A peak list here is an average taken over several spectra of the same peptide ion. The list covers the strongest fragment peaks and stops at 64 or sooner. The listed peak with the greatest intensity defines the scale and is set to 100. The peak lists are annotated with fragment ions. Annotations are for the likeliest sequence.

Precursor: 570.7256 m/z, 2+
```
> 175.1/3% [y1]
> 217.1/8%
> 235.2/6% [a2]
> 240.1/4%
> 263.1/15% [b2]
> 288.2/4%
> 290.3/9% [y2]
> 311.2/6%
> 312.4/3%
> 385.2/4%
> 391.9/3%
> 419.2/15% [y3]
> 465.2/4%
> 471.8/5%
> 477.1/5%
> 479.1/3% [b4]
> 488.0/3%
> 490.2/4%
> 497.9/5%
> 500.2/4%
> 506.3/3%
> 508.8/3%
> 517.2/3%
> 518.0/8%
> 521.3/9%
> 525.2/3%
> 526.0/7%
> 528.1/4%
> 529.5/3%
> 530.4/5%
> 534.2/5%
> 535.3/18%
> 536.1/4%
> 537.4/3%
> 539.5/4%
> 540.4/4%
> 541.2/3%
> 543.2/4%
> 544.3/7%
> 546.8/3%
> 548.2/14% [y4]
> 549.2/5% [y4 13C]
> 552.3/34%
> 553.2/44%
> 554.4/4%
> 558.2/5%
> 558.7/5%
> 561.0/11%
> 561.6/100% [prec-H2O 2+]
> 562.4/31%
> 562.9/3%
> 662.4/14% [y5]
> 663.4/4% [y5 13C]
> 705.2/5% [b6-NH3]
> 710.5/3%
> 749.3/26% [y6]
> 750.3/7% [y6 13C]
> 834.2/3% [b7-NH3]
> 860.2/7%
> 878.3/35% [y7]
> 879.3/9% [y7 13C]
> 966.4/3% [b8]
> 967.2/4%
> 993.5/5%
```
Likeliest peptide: FDESNEEDR 0.99
Modifications: none
Molecular formula: C45H65N13O22
Explained intensity: 46%
From protein: Beta-catenin-like protein 1 homolog (ctnnbl1, Q9UUK1)
Protein's organism: Schizosaccharomyces pombe
Stretches of unproven order: F1-D2

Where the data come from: The origin of the sample is Schizosaccharomyces pombe. These are CID spectra. The fragment scans are low resolution (about ±0.5 m/z).